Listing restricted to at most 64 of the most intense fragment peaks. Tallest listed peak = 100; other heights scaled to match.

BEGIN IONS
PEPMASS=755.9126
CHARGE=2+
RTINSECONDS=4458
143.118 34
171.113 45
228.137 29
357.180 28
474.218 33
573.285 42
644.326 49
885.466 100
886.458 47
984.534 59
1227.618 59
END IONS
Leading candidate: GLLNEVLQAVN[-17.0265]ETK
ID confidence: 70%
Alternatives: other (prob. 30%)
Measured neutral mass: 1509.811 Da
Assigned peaks:
ion	m/z
y4	474.218
y5 +V	573.285
y6 +A	644.326
y8 +LQ	885.466
y9 +V	984.534
y11 +NE	1227.618
b2 +GL	171.113
a2	143.118

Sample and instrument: The digesting enzyme was trypsin. Tandem mass spectra were obtained by HCD.